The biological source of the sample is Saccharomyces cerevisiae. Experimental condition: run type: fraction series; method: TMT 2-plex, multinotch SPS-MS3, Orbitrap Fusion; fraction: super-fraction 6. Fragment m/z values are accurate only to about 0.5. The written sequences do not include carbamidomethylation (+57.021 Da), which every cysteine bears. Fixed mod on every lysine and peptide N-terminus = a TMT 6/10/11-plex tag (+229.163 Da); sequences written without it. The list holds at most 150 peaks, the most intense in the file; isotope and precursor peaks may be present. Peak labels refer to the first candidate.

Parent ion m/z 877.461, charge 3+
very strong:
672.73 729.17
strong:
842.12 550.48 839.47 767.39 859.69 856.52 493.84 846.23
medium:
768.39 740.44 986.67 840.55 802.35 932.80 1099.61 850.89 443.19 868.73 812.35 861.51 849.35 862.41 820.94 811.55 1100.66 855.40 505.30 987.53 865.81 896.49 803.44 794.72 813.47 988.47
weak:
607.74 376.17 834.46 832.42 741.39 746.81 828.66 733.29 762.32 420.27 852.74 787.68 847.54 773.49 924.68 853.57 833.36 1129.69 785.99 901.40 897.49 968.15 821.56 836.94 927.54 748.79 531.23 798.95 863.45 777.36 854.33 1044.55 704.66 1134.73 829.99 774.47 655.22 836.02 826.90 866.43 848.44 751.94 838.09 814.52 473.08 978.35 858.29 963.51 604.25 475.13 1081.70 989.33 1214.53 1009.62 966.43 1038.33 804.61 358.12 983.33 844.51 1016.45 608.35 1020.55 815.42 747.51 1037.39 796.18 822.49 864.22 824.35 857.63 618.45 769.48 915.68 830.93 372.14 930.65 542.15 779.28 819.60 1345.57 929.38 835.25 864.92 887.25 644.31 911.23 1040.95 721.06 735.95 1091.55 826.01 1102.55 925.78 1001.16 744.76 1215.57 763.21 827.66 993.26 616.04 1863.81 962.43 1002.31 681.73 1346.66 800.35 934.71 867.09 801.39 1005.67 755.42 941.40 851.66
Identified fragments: nothing assigned
Rank 1: unidentified